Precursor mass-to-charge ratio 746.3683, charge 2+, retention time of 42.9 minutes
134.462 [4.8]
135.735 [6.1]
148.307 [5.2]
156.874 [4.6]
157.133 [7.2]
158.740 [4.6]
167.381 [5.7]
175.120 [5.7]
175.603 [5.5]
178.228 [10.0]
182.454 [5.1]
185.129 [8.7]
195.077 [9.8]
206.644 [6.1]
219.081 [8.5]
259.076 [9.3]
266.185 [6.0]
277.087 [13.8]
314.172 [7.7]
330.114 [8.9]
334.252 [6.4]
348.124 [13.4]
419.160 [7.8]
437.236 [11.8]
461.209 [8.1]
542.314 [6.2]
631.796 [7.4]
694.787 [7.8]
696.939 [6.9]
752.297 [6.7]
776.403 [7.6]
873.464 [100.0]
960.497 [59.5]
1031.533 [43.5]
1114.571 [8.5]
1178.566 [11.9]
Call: LAEM(ox)ASPQC(cam)TVLR
Certainty: confident
PTMs: oxidation on M4 and carbamidomethylation on C9
Elemental formula: C61H106N18O21S2
Calculated mass: 1490.7221 Da
Backbone bonds with an ion: 7 of 12
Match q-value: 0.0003
Species: Plasmodium berghei
Precursor neutral mass: 1490.722 Da
Order not shown by the fragments: L1-A2, Q8-L12
Matched peaks: y7+ = 873.464, y8+ = 960.497, y9+ = 1031.533, int EM(ox) = 277.087, int AEM(ox) = 348.124, y10+ = 1178.566, y7++ = 437.236, int EM(ox)-H2O = 259.076, int AEM(ox)-H2O = 330.114, b2+ = 185.129, y10-CH4SO+ = 1114.571, int M(ox)A = 219.081, b4+ = 461.209, int AEM(ox)A = 419.160, b3+ = 314.172, y6+ = 776.403, a2+ = 157.133, y1+ = 175.120

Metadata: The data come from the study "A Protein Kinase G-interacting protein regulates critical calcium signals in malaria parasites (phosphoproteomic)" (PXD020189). Species: Plasmodium berghei ANKA. Proteins separated by SDS-PAGE, 180-220 kDa band excised, in-gel trypsin digestion, TiO2 then Fe-NTA phosphopeptide enrichment; nanoLC C18 90 min gradient, Orbitrap Fusion Lumos DDA with HCD. Digestion enzyme: trypsin. MS/MS acquired on Orbitrap Fusion Lumos.